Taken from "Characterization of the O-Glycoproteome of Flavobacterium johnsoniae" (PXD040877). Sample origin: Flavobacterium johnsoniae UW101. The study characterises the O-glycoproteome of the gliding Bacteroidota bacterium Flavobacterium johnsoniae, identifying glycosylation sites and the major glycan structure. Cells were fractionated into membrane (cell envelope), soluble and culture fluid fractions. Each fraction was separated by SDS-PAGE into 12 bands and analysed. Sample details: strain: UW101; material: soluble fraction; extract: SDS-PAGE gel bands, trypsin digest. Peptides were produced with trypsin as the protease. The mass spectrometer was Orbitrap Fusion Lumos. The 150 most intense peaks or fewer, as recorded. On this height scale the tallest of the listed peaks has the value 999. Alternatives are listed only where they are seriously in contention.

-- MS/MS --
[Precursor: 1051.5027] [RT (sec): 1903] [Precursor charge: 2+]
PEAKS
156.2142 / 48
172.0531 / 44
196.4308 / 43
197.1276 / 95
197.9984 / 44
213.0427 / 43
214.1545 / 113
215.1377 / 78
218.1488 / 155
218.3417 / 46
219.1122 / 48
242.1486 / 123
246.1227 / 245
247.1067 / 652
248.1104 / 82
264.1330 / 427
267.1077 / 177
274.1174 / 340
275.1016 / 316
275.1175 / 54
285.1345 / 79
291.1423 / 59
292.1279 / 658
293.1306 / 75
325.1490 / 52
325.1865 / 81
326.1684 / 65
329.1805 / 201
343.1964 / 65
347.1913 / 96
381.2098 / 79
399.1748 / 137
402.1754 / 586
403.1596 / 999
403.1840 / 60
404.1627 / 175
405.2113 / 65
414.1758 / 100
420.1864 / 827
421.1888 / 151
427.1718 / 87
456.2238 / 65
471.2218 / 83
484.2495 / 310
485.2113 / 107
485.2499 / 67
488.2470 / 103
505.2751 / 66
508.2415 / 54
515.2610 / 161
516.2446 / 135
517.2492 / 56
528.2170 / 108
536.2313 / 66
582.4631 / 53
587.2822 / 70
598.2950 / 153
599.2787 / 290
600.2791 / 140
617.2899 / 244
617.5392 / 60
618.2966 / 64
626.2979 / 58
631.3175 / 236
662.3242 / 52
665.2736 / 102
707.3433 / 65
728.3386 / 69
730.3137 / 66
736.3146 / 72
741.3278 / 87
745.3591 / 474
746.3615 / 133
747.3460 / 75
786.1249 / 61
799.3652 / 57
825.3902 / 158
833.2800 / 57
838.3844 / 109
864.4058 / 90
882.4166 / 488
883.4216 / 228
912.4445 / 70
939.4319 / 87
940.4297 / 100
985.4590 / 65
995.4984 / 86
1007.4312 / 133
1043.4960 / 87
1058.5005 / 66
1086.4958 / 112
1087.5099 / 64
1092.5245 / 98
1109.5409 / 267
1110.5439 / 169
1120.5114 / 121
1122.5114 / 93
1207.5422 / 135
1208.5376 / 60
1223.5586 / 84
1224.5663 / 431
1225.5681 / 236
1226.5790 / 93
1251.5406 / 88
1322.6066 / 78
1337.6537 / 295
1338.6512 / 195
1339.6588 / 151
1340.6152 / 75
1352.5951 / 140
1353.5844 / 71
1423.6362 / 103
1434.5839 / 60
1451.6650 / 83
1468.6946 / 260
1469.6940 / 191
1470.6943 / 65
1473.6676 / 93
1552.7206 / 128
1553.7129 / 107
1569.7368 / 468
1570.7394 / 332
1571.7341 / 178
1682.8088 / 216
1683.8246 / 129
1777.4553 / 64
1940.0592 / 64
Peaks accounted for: 218.1488 y2, 347.1913 y3, 484.2495 y4, 631.3175 y5, 745.3591 y6, 882.4166 y7, 995.4984 y8, 1109.5409 y9, 1224.5663 y10, 1337.6537 y11, 1468.6946 y12, 1569.7368 y13, 1682.8088 y14, 292.1279 b2, 420.1864 b3, 329.1805 y3-H2O, 728.3386 y6-NH3, 864.4058 y7-H2O, 1092.5245 y9-NH3, 1207.5422 y10-NH3, 1451.6650 y12-NH3, 1552.7206 y13-NH3, 274.1174 b2-H2O, 275.1016 b2-NH3, 402.1754 b3-H2O, 403.1596 b3-NH3, 515.2610 b4-H2O, 516.2446 b4-NH3, 617.2899 b5-NH3, 747.3460 b6-H2O, 1340.6152 b11-NH3, 264.1330 a2, 197.1276 int. IT-H2O, 214.1545 int. QI-CO, 215.1377 int. IT, 242.1486 int. QI, 267.1077 int. HE, 285.1345 int. FH, 325.1865 int. QIT-H2O, 343.1964 int. QIT, 399.1748 int. HNF, 405.2113 int. YQI, 414.1758 int. FHE, 485.2113 int. FHEA, 528.2170 int. NFHE, 536.2313 int. HNFH, 293.1306 b2 isotope, 404.1627 b3-NH3 isotope, 421.1888 b3 isotope, 485.2499 y4 isotope, 517.2492 b4-NH3 isotope, 618.2966 b5-NH3 isotope, 746.3615 y6 isotope, 883.4216 y7 isotope, 1110.5439 y9 isotope, 1208.5376 y10-NH3 isotope, 1225.5681 y10 isotope, 1226.5790 y10 2nd isotope, 1338.6512 y11 isotope, 1339.6588 y11 2nd isotope, 1469.6940 y12 isotope, 1470.6943 y12 2nd isotope, 1553.7129 y13-NH3 isotope, 1570.7394 y13 isotope, 1571.7341 y13 2nd isotope, 1683.8246 y14 isotope
Best hit: QYQITMLDNLHNFHEAK
Chance of being right: 99%
Alternatives: none close
Elemental formula: C93H140N26O28S
Monoisotopic mass: 2101.0051 Da
Mass error: -6.8 ppm
Intensity explained: 71%
Bonds covered: 14 of 16
Protein match: Fused isobutyryl-CoA mutase (icmF, A5FHG1)
Position in protein: 1081-1097
Protein's organism: Flavobacterium johnsoniae
Stretches of unproven order: Q1-Y2, A16-K17